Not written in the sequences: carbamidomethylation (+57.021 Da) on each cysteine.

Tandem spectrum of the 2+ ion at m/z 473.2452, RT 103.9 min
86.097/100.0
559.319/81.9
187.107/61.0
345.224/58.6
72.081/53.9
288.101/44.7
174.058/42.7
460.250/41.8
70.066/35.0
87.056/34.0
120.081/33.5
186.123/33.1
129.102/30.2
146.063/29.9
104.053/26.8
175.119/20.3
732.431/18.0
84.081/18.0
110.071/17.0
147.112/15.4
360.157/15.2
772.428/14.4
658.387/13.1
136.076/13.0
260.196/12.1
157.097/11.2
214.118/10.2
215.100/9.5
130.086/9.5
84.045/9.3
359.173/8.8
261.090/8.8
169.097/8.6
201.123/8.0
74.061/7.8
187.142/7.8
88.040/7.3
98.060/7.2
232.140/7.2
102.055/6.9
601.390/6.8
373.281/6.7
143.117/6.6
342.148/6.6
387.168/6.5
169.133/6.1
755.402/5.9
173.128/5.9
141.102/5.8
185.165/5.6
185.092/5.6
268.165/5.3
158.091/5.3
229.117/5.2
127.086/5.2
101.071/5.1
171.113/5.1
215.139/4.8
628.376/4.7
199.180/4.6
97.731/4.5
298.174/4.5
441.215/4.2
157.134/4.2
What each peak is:
- 175.119: y1
- 232.140: y2
- 345.224: y3
- 460.250: y4
- 559.319: y5
- 658.387: y6
- 772.428: y7
- 174.058: b1
- 288.101: b2
- 387.168: b3
- 158.091: y1-NH3
- 755.402: y7-NH3
- 146.063: a1
- 359.173: a3
- 143.117: int LG-CO
- 171.113: int LG
- 186.123: int NV-CO
- 201.123: int DL-CO
- 214.118: int NV
- 229.117: int DL
- 72.081: immonium V
- 86.097: immonium L/I
- 87.056: immonium N
- 88.040: immonium D
- 104.053: immonium M
Top hit: [Acetyl]-MNVVDLGR
Confidence: 0.99
Modifications: acetylation on the N-terminus | Monoisotopic mass: 944.4750 Da | Share of listed intensity explained: 60% | Neutral mass: 944.476 Da

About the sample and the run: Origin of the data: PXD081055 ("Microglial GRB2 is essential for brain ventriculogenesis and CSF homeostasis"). Species: Mus musculus. Recorded for this sample: material: whole brain; genotype: wild type (Grb2 fl/fl control). Digestion: trypsin. Tandem mass spectra were obtained on Q Exactive Plus by means of HCD fragmentation.